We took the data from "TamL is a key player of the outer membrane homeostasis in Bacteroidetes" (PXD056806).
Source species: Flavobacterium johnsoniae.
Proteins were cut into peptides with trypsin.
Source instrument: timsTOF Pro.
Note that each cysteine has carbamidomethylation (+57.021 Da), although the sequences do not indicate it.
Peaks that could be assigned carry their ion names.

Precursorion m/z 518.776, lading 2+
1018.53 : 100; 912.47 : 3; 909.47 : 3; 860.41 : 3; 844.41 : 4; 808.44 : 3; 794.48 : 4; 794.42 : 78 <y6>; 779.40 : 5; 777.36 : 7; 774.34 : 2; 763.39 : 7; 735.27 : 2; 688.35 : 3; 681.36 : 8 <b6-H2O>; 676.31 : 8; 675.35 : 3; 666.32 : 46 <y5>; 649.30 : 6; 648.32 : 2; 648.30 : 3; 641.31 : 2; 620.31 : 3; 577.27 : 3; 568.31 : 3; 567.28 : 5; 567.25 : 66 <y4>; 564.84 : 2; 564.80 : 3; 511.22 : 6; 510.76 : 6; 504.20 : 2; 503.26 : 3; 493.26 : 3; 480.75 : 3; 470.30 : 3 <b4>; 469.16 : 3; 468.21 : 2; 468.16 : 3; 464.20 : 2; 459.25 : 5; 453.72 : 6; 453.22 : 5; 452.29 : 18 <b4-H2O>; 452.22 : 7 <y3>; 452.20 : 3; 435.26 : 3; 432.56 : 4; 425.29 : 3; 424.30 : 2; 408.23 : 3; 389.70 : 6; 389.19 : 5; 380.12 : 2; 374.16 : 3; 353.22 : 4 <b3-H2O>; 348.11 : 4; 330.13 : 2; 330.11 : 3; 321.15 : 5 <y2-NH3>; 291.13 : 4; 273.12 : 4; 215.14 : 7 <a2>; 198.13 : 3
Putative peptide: EIKVDNYR (confidence 0.99)
PTMs: none
Elemental formula: C45H73N13O15
Calculated mass: 1035.5349 Da
Bonds covered: 4 of 7
Observed mass: 1035.537 Da
Residues whose order the peaks leave open: E1-I2, N6-R8